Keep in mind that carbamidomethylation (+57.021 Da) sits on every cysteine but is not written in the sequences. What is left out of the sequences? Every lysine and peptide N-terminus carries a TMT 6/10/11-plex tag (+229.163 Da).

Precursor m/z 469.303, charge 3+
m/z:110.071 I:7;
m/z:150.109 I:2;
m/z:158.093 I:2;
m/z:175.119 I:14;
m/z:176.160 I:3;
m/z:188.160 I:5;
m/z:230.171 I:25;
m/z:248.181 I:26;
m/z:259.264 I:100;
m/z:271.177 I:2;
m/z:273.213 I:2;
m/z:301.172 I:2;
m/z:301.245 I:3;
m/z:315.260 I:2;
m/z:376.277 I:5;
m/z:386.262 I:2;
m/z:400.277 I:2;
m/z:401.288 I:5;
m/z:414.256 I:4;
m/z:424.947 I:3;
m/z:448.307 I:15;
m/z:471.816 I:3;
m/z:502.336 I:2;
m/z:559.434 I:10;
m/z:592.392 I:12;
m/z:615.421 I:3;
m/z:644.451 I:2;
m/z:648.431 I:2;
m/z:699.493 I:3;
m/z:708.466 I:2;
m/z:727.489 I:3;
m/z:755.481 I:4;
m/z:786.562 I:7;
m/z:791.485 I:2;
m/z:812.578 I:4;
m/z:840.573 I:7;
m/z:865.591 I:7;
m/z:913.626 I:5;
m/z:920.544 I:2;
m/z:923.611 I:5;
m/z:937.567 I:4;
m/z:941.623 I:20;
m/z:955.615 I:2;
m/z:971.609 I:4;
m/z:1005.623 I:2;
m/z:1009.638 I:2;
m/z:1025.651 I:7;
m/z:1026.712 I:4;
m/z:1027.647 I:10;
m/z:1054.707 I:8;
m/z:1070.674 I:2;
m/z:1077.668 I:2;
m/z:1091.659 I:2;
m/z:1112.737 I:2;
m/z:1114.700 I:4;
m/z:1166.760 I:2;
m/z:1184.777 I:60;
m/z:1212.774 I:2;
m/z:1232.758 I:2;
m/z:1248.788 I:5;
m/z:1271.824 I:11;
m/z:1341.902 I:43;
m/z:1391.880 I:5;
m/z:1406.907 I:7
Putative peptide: KGM(ox)LTLLR
Assignment confidence: 90%
Next best: nothing close
PTMs: oxidation on M3; Elemental formula: C57[13C]8H118N14[15N]2O15S; Calculated monoisotopic mass: 1404.8892 Da; Cleavages seen: 5 of 7; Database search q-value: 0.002; Source protein: Uncharacterized protein YhbE (yhbE, P39132); Location: 167-174; Neutral mass: 1404.887 Da; Residues whose order the peaks leave open: K1-G2
Interpreted peaks:
y1-NH3: 158.093
y1: 175.119
cleaved tag: 230.171
y2-NH3: 271.177
y3: 401.288
y4: 502.336
a1: 559.434
y5: 615.421
b2: 644.451
b3-CH4SO: 727.489
y7-CH4SO: 755.481
b3: 791.485
b4-CH4SO: 840.573
b5-CH4SO: 941.623
b5: 1005.623
b6-CH4SO: 1054.707

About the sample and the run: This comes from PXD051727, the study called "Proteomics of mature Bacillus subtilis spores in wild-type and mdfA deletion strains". The sample originates from Bacillus subtilis PY79. The study asks how metabolic differentiation during sporulation, which depends on the mdfA (yjbA) gene, affects the proteome of mature Bacillus subtilis spores. Wild-type and mdfA deletion spores were labelled with two TMT10plex tags (129C and 130N), combined, and split into eight high-pH reversed-phase fractions. Sample conditions: strain: PY79; material: mature spores; extract: high pH reversed-phase peptide fraction; fraction: 8. The peptides result from digestion with trypsin. Note that the instrument was Orbitrap Fusion.